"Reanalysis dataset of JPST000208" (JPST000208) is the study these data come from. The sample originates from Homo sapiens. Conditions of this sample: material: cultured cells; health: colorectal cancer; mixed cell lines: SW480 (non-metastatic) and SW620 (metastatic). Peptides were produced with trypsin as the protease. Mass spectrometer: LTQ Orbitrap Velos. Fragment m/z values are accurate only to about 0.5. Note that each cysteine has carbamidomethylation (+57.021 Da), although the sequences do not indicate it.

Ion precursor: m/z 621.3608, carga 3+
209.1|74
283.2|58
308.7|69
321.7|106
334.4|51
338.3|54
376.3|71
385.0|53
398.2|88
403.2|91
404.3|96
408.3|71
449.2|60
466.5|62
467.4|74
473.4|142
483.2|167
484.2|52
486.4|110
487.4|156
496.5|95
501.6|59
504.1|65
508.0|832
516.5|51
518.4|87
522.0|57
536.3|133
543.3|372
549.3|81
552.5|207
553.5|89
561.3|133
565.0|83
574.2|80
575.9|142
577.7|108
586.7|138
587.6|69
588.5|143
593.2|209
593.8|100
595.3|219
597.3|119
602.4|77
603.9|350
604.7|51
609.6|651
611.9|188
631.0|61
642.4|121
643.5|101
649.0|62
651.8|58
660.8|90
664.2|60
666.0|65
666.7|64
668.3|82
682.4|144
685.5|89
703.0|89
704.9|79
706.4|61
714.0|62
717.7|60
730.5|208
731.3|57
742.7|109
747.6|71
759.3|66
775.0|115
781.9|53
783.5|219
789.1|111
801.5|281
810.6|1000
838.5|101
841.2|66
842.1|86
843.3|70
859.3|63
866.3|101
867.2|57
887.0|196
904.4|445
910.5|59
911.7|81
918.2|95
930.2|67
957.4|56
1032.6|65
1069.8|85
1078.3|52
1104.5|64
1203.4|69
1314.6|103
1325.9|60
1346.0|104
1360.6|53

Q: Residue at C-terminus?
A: Lysine (K)

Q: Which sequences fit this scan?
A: NQCEGIKKYVVGLIIK
Estimated confidence: 0.99

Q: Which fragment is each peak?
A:
- y(6)++, 321.7
- b(3)-H2O, 385.0
- b(3), 403.2
- y(4), 486.4
- y(13)+++, 487.4
- y(5), 543.3
- b(9)++, 561.3
- y(6), 642.4
- b(11)++, 660.8
- y(12)++, 666.0
- y(13)++, 730.5
- y(14)++, 810.6
- y(8), 904.4
- y(9), 1032.6

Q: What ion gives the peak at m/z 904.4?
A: Peak at m/z 904.4, assigned y(8): the last 8 residues (YVVGLIIK), charge 1+.